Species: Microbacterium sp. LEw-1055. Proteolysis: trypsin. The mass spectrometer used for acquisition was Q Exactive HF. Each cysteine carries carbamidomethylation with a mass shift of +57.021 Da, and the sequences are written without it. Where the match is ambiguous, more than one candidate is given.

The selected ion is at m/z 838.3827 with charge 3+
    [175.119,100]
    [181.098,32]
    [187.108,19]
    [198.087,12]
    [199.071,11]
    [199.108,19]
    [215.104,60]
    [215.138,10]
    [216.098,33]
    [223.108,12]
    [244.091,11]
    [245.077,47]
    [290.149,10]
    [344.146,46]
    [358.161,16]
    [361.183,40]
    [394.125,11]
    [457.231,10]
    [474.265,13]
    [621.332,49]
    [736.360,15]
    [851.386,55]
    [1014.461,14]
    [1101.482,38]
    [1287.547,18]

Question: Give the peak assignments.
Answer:
- 175.119: y(1) +R
- 290.149: y(2) +D
- 361.183: y(3) +A
- 181.098: y(3) 2+
- 474.265: y(4) +L
- 621.332: y(5) +F
- 736.360: y(6) +D
- 851.386: y(7) +D
- 1014.461: y(8) +Y
- 1101.482: y(9) +S
- 1287.547: y(11) +GE
- 215.104: b(2) +VD
- 344.146: b(3) +E
- 457.231: b(4) +L
- 187.108: a(2)
- 198.087: int SQ-H2O
- 199.108: int PT
- 215.138: int TL
- 216.098: int SQ
- 244.091: int NE
- 245.077: int DE
- 358.161: int DEL
- 394.125: int YDD

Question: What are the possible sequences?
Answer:
- VDELSQPTLNEGESYDDFLADR: almost certain

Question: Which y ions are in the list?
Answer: y1, y2, y3, y4, y5, y6, y7, y8, y9 and y11.

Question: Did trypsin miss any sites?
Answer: No missed cleavages.

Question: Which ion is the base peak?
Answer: The signal at m/z 175.119 is annotated y(1): the last residue (R), charge 1+.

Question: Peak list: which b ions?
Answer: b2, b3 and b4.